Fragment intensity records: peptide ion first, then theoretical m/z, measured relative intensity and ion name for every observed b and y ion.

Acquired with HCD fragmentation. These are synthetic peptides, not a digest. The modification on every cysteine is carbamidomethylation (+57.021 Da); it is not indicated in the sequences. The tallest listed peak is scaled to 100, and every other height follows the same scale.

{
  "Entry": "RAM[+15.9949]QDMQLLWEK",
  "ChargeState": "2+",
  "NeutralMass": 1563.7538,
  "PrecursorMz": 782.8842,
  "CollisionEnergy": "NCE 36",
  "mz": [1418.656, 1289.613, 1103.534, 990.450, 947.502, 877.365, 749.307, 688.403, 645.310, 618.266, 575.319, 552.270, 503.239, 495.728, 462.235, 439.186, 375.157, 276.155, 228.146, 147.113],
  "intensity": [2.0, 10.0, 67.0, 79.0, 2.0, 100.0, 37.0, 8.0, 9.0, 61.0, 21.0, 2.0, 5.0, 14.0, 73.0, 18.0, 15.0, 56.0, 2.0, 57.0],
  "annotation": ["b(11)+", "b(10)+", "b(9)+", "b(8)+", "y(7)+", "b(7)+", "b(6)+", "y(5)+", "b(10)++", "b(5)+", "y(4)+", "b(9)++", "b(4)+", "b(8)++", "y(3)+", "b(7)++", "b(6)++", "y(2)+", "b(2)+", "y(1)+"]
}

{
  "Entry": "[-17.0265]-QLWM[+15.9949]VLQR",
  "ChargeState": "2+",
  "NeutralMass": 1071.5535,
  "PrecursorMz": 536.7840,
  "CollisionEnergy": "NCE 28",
  "mz": [848.445, 770.391, 662.365, 657.307, 558.238, 515.330, 481.268, 424.726, 416.262, 411.203, 331.686, 303.178, 225.123, 175.119],
  "intensity": [8.0, 2.0, 63.0, 20.0, 75.0, 100.0, 2.0, 57.0, 86.0, 66.0, 9.0, 54.0, 3.0, 36.0],
  "annotation": ["y(6)+", "b(6)+", "y(5)+", "b(5)+", "b(4)+", "y(4)+", "y(7)++", "y(6)++", "y(3)+", "b(3)+", "y(5)++", "y(2)+", "b(2)+", "y(1)+"]
}

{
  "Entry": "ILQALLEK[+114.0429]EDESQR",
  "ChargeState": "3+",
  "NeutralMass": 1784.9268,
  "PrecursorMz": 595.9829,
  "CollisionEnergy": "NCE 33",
  "mz": [1431.707, 1360.670, 1247.586, 1134.502, 1005.460, 836.929, 780.387, 763.322, 716.357, 680.839, 652.439, 634.279, 624.297, 567.755, 539.355, 519.252, 503.233, 426.271, 390.210, 382.164, 355.234, 303.178, 227.175, 175.119],
  "intensity": [10.0, 18.0, 43.0, 66.0, 61.0, 8.0, 15.0, 100.0, 22.0, 22.0, 1.0, 82.0, 48.0, 25.0, 8.0, 56.0, 41.0, 30.0, 54.0, 1.0, 24.0, 12.0, 62.0, 23.0],
  "annotation": ["y(11)+", "y(10)+", "y(9)+", "y(8)+", "y(7)+", "y(13)++", "y(12)++", "y(6)+", "y(11)++", "y(10)++", "b(6)+", "y(5)+", "y(9)++", "y(8)++", "b(5)+", "y(4)+", "y(7)++", "b(4)+", "y(3)+", "y(6)++", "b(3)+", "y(2)+", "b(2)+", "y(1)+"]
}

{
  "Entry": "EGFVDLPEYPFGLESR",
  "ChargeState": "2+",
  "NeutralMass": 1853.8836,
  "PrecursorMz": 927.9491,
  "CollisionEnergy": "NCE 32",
  "mz": [1521.758, 1422.690, 1307.663, 1194.579, 1097.526, 968.484, 805.420, 708.367, 661.319, 654.335, 597.793, 561.299, 548.235, 504.278, 433.208, 391.194, 334.140, 262.151, 187.071, 175.119],
  "intensity": [3.0, 13.0, 11.0, 100.0, 5.0, 13.0, 25.0, 1.0, 4.0, 1.0, 3.0, 3.0, 8.0, 2.0, 3.0, 3.0, 17.0, 8.0, 8.0, 2.0],
  "annotation": ["y(13)+", "y(12)+", "y(11)+", "y(10)+", "y(9)+", "y(8)+", "y(7)+", "y(6)+", "b(6)+", "y(11)++", "y(10)++", "y(5)+", "b(5)+", "y(4)+", "b(4)+", "y(3)+", "b(3)+", "y(2)+", "b(2)+", "y(1)+"]
}

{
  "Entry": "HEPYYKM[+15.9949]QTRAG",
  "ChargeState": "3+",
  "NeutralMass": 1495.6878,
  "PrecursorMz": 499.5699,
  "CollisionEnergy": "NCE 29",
  "mz": [970.477, 818.383, 807.414, 690.288, 680.322, 679.319, 615.800, 567.274, 532.284, 527.225, 485.742, 404.225, 340.163, 303.178, 267.109],
  "intensity": [3.0, 6.1, 5.1, 14.1, 12.1, 19.2, 100.0, 6.1, 16.2, 8.1, 6.1, 10.1, 5.1, 2.0, 67.7],
  "annotation": ["y(8)+", "b(6)+", "y(7)+", "b(5)+", "y(11)++", "y(6)+", "y(10)++", "y(9)++", "y(5)+", "b(4)+", "y(8)++", "y(4)+", "y(6)++", "y(3)+", "b(2)+"]
}

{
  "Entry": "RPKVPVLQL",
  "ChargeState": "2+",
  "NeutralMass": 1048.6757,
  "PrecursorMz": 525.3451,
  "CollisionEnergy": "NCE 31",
  "mz": [918.588, 893.582, 790.530, 677.446, 668.434, 578.377, 569.366, 481.325, 459.798, 395.769, 373.245, 339.227, 289.692, 260.160, 254.161, 132.102],
  "intensity": [10.0, 2.0, 100.0, 70.0, 1.0, 4.0, 11.0, 39.0, 51.0, 40.0, 11.0, 28.0, 9.0, 33.0, 9.0, 9.0],
  "annotation": ["b(8)+", "y(8)+", "b(7)+", "b(6)+", "y(6)+", "b(5)+", "y(5)+", "b(4)+", "b(8)++", "b(7)++", "y(3)+", "b(6)++", "b(5)++", "y(2)+", "b(2)+", "y(1)+"]
}